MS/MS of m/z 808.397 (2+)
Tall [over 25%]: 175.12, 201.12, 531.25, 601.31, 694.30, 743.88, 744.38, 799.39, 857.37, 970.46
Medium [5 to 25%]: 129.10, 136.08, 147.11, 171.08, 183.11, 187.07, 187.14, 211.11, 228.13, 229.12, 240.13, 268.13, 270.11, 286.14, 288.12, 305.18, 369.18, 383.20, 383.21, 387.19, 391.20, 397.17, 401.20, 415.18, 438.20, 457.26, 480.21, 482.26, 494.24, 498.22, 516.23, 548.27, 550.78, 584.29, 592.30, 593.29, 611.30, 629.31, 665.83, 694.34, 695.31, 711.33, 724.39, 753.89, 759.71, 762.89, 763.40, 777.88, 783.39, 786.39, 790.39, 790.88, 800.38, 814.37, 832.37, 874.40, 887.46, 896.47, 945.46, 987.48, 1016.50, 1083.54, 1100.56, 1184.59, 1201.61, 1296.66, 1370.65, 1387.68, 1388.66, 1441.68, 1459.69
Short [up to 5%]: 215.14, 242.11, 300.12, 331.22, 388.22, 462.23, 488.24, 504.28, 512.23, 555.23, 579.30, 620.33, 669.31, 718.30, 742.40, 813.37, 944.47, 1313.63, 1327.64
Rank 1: EVGETLLYYGC(+57.02)RR, probability 99%
Modified residues: carbamidomethylation on C11 | Elemental formula: C70H110N20O22S | Protein match: NADPH--cytochrome P450 reductase (POR, P16435) | Location: 556-568 | Observed mass: 1614.779 Da
Annotation: 136.08 [immonium Y], 175.12 [y1], 187.07 [int. GE], 187.14 [int. TL-CO], 201.12 [a2], 211.11 [b2-H2O], 215.14 [int. TL], 229.12 [b2], 268.13 [b3-H2O], 270.11 [int. GET-H2O], 286.14 [b3], 288.12 [int. GET], 331.22 [y2], 387.19 [a4], 397.17 [b4-H2O], 401.20 [int. GETL], 415.18 [b4], 457.26 [int. ETLL], 488.24 [a5], 494.24 [y7++], 498.22 [b5-H2O], 516.23 [b5], 531.25 [y4-NH3], 548.27 [y4], 550.78 [y8++], 592.30 [y9-H2O++], 601.31 [y9++], 611.30 [b6-H2O], 629.31 [b6], 665.83 [y10++], 694.34 [y11++], 711.33 [y5], 724.39 [b7-H2O], 742.40 [b7], 743.88 [y12++], 744.38 [y12++ iso1], 799.39 [prec-H2O++], 857.37 [y6-NH3], 874.40 [y6], 887.46 [b8-H2O], 970.46 [y7-NH3], 987.48 [y7], 1083.54 [y8-NH3], 1100.56 [y8], 1184.59 [y9-NH3], 1201.61 [y9], 1313.63 [y10-NH3], 1370.65 [y11-NH3], 1387.68 [y11], 1441.68 [b12]

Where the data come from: Organism of origin: Homo sapiens. Sample conditions: clinical group: histologically normal; time: fetal; material: testis; extract: basic reversed-phase peptide fractionation; method: basic reversed-phase fractionation, LTQ Orbitrap Elite; fraction: 05. Digest: trypsin. Fragment ions were generated by HCD.